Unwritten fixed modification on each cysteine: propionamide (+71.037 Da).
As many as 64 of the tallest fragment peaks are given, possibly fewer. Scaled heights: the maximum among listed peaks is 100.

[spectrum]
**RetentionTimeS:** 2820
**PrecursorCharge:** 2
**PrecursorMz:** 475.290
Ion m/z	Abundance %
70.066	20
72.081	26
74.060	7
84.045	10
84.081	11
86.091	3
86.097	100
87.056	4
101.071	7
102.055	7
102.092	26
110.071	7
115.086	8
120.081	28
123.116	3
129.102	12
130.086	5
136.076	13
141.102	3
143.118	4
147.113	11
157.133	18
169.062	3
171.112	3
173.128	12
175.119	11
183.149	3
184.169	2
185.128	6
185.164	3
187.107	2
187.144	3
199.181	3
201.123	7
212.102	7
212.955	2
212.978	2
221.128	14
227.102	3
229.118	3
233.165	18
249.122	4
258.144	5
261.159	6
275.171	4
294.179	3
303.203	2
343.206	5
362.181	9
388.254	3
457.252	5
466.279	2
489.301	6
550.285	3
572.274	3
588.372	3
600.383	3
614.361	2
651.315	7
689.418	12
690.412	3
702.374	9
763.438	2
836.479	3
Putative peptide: IFTVTLQK (prob. 99%)
Elemental formula: C45H76N10O12
Calculated mass: 948.5644 Da
Explained intensity: 58%
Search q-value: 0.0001
Protein: Exocyst complex component (EXOC6, F1N005)
Location: 227-234
Neutral mass: 948.565 Da
Residues whose order the peaks leave open: none
Fragment annotation: 72.081 imm V, 74.060 imm T, 84.045 imm Q-NH3, 84.081 imm K-NH3, 86.097 imm L/I, 101.071 imm Q, 120.081 imm F, 129.102 y1-H2O, 130.086 y1-NH3, 147.113 y1, 173.128 int TV-CO, 201.123 int TV, 221.128 int FT-CO, 233.165 a2, 249.122 int FT, 258.144 y2-NH3, 261.159 b2, 275.171 y2, 388.254 y3, 466.279 p-H2O(2+), 489.301 y4, 588.372 y5, 689.418 y6, 836.479 y7

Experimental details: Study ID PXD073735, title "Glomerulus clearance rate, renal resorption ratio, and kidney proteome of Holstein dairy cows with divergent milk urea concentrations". The sample under study is from Bos taurus. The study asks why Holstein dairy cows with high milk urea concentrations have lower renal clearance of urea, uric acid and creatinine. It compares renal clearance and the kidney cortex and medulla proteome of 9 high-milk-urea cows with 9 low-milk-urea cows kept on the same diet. Recorded for this sample: strain: German Holstein; material: kidney cortex and medulla; medium: total mixed ration, 15% crude protein. Protease used: trypsin. The mass spectrometer used for acquisition was Q Exactive HF.